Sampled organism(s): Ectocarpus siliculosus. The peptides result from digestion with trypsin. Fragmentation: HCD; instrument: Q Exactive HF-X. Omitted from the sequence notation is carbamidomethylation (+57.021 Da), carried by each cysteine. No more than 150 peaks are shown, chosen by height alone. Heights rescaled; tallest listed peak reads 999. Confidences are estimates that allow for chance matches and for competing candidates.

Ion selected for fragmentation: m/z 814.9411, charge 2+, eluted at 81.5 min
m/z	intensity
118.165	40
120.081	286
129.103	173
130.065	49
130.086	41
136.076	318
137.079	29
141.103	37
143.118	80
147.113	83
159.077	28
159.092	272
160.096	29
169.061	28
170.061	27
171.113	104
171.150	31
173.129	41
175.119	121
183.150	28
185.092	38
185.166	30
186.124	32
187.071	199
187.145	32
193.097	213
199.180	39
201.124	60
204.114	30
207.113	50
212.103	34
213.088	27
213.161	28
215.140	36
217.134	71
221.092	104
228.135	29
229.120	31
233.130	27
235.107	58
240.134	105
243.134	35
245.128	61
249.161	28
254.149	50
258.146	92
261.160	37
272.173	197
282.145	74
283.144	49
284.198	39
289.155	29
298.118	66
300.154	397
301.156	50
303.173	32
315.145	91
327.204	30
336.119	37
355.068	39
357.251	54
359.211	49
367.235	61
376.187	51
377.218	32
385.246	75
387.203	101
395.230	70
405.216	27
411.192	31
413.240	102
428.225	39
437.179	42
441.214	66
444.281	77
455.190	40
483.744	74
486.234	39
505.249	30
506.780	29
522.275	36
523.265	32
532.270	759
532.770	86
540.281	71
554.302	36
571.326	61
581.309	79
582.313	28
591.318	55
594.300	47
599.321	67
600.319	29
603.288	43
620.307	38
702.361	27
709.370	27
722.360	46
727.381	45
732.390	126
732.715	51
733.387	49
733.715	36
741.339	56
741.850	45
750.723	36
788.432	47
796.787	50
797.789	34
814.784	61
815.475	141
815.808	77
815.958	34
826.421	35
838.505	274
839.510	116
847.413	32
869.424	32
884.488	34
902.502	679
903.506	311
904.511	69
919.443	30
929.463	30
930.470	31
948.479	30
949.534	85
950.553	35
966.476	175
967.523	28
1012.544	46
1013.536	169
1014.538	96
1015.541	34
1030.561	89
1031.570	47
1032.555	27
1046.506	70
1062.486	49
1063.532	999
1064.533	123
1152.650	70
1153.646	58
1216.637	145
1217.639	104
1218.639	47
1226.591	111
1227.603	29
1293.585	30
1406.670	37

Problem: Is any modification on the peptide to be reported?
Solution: Yes, oxidation on M10.

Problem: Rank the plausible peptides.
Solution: EGLLWQPTLM[+15.9949]SPLK
Estimated confidence: 99%

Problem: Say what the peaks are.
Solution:
- y1-H2O, 129.103
- y1-NH3, 130.086
- y1, 147.113
- a2, 159.077
- imm. W, 159.092
- imm. W M+1, 160.096
- b2-H2O, 169.061
- b2, 187.071
- b3-H2O, 282.145
- GLL internal, 284.198
- b3, 300.154
- b3 M+1, 301.156
- y3, 357.251
- a4, 385.246
- b4-H2O, 395.230
- b4, 413.240
- y4, 444.281
- y9-H2O 2+, 506.780
- a5, 571.326
- b5-H2O, 581.309
- b5-H2O M+1, 582.313
- y5, 591.318
- b5, 599.321
- b5 M+1, 600.319
- b6-H2O, 709.370
- b6, 727.381
- y8-CH4SO, 838.505
- y8-CH4SO M+1, 839.510
- y8-H2O, 884.488
- y8, 902.502
- y8 M+1, 903.506
- y8 M+2, 904.511
- y9-H2O, 1012.544
- y9-NH3, 1013.536
- y9-NH3 M+1, 1014.538
- y9-NH3 M+2, 1015.541
- y9, 1030.561
- y9 M+1, 1031.570
- y10-CH4SO, 1152.650
- y10-CH4SO M+1, 1153.646
- y10, 1216.637
- y10 M+1, 1217.639
- y10 M+2, 1218.639
Probable second peptide in the scan: GLSFYPPFQSFNAR (2+), giving b2 171.113, y1 175.119, b3 258.146, b4 405.216, y5 594.300, y6 722.360, y7 869.424, y8 966.476, y9 1063.532, y10 1226.591